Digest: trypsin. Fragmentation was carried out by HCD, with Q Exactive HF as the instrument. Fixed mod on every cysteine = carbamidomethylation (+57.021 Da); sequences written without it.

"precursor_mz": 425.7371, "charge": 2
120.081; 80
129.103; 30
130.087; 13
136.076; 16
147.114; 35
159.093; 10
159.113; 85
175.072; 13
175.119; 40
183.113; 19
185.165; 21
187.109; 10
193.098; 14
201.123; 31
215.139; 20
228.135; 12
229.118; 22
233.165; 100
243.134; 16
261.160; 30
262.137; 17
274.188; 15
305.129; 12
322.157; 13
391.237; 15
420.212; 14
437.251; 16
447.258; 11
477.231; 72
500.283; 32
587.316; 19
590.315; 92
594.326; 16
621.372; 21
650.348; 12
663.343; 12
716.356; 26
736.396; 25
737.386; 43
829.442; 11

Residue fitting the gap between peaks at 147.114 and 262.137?
The gap amounts to 115.023; the matching residue is aspartate (D) at residue mass 115.027.

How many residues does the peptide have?
The peptide is 8 residues long.

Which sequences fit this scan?
LFIGGTDK
Assignment confidence: almost certain
Alternative assignments: none found

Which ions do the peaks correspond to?
147.114 is y1, 262.137 is y2, 420.212 is y4, 477.231 is y5, 590.315 is y6, 737.386 is y7, 261.160 is b2, 129.103 is y1-H2O, 130.087 is y1-NH3, 233.165 is a2, 228.135 is int. IGG, 120.081 is imm. F